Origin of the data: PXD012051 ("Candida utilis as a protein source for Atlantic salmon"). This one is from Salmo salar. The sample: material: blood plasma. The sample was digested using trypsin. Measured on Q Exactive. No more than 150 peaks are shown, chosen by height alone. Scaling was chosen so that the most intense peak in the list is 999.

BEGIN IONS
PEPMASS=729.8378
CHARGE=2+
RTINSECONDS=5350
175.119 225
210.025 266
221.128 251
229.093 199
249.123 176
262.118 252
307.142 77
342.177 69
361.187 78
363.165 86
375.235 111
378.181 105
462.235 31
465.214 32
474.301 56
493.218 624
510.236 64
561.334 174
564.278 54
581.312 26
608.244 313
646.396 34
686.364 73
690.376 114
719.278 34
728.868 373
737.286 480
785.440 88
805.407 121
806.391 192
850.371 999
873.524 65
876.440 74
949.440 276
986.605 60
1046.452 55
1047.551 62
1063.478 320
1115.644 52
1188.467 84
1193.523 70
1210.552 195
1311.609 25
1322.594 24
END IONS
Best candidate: FTFNVLEDGC[Carbamidomethyl]TR
Chance of being right: 0.99
Modified residues: carbamidomethylation on C10
Elemental formula: C63H95N17O21S
Theoretical neutral mass: 1457.6609 Da
Explained intensity: 65%
Bonds covered: 9 of 11
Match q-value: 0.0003
Stretches of unproven order: G9-T11
Ion assignments: 175.119 y1, 493.218 y4, 608.244 y5, 737.286 y6, 850.371 y7, 949.440 y8, 1063.478 y9, 1210.552 y10, 1311.609 y11, 249.123 b2, 510.236 b4, 719.278 y6-H2O, 1046.452 y9-NH3, 1193.523 y10-NH3, 378.181 b3-H2O, 221.128 a2, 262.118 int. FN, 361.187 int. FNV, 363.165 int. TFN, 462.235 int. TFNV